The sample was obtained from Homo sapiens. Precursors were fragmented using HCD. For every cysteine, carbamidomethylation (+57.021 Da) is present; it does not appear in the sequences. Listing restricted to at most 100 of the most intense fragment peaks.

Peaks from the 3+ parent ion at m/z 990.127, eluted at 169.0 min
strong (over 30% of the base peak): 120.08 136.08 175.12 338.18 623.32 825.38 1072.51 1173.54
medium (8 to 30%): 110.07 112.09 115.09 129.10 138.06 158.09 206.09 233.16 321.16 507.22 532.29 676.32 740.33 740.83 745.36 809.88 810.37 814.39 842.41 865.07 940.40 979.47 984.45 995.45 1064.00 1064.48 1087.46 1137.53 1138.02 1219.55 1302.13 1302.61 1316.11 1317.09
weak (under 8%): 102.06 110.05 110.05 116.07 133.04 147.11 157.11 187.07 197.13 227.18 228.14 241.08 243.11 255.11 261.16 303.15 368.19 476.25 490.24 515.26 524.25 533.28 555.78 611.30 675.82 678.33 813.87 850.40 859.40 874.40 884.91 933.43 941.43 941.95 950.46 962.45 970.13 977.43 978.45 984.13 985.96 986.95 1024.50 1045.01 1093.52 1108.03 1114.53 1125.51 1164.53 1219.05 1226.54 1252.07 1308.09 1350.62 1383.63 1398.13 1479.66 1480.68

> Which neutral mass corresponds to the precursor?
It is 2967.359 Da, since (m/z − 1.00728) × 3 gives that value.

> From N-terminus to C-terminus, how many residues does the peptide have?
The peptide is 23 residues long.

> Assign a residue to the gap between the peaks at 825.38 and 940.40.
Peak-to-peak difference 115.02; matches aspartate (D), residue mass 115.03.

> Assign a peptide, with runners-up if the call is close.
#1 FLDRYFHNQEEFVRFDSDVGEYR (confidence 0.99)

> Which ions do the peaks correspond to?
immonium E at 102.06, immonium H at 110.07, immonium R-NH3 at 112.09, immonium F at 120.08, immonium Y at 136.08, y1-H2O at 157.11, y1-NH3 at 158.09, y1 at 175.12, internal GE at 187.07, a2 at 233.16, internal NQ at 243.11, b2 at 261.16, y2-NH3 at 321.16, y2 at 338.18, b7 2+ at 490.24, y4-NH3 at 507.22, b4-NH3 at 515.26, y4 at 524.25, b4 at 532.29, b9 2+ at 611.30, y5 at 623.32, b10 2+ at 675.82, b10 2+ 13C at 676.32, b5-NH3 at 678.33, b11 2+ at 740.33, b11 2+ 13C at 740.83, y12 2+ at 745.36, y13 2+ at 809.88, b12 2+ at 813.87, y7 at 825.38, b6 at 842.41, y20 3+ at 865.07, y14 2+ at 874.40, y8 at 940.40, b7-NH3 at 962.45, b7 at 979.47, precursor-H2O 3+ at 984.13, precursor-NH3 3+ at 984.45, y16-NH3 2+ at 986.95, y16 2+ at 995.45, b16 2+ at 1072.51, y9 at 1087.46, b8 at 1093.52, y18 2+ at 1137.53, y18 2+ 13C at 1138.02, b18-H2O 2+ at 1164.53, b18 2+ at 1173.54, y19 2+ at 1219.05, y10-NH3 at 1226.54, b21 2+ at 1316.11, b10 at 1350.62, b11 at 1479.66, b11 13C at 1480.68